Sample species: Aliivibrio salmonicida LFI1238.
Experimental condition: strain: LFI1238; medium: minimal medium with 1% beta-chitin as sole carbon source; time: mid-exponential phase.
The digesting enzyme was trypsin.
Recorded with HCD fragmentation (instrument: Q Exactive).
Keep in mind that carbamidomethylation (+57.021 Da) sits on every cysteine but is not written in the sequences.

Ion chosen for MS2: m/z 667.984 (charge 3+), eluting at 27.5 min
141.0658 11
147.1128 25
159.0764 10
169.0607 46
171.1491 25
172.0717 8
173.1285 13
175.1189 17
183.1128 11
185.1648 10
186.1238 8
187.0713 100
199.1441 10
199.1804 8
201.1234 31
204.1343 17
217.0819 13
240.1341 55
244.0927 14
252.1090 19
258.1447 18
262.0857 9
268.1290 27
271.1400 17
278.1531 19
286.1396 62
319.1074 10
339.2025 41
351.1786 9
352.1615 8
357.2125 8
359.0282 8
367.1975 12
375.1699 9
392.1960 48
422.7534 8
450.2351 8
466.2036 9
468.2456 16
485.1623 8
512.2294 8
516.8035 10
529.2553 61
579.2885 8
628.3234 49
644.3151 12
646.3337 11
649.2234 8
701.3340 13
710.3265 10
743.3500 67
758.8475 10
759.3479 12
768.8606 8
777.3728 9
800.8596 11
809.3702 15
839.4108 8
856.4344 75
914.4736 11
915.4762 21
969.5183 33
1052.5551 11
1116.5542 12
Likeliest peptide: EGVVTDNGNM[+15.9949]ILDVHNMK - 99%
Modified residues: oxidation on M10
Chemical formula: C82H136N24O30S2
Matched intensity: 76%
Bond coverage: 15 of 17
Measured neutral mass: 2000.930 Da
Residues the ladder does not order: E1-G2, G8-N9
Assigned peaks: 147.1128 is y1; 278.1531 is y2; 392.1960 is y3; 529.2553 is y4; 628.3234 is y5; 743.3500 is y6; 856.4344 is y7; 969.5183 is y8; 1116.5542 is y9; 644.3151 is y11++; 701.3340 is y12++; 758.8475 is y13++; 809.3702 is y14++; 187.0713 is b2; 286.1396 is b3; 375.1699 is y3-NH3; 512.2294 is y4-NH3; 839.4108 is y7-NH3; 1052.5551 is y9-CH4SO; 777.3728 is y14-CH4SO++; 800.8596 is y14-NH3++; 169.0607 is b2-H2O; 268.1290 is b3-H2O; 367.1975 is b4-H2O; 468.2456 is b5-H2O; 159.0764 is a2; 258.1447 is a3; 171.1491 is int(VV-CO); 172.0717 is int(NG); 173.1285 is int(VT-CO); 183.1128 is int(VT-H2O); 199.1441 is int(VV); 201.1234 is int(VT); 217.0819 is int(TD); 252.1090 is int(HN); 262.0857 is int(NM[+15.9949]); 319.1074 is int(GNM[+15.9949]); 351.1786 is int(VHN); 352.1615 is int(DVH); 357.2125 is int(GVVT); 466.2036 is int(DVHN); 759.3479 is y13++ M+1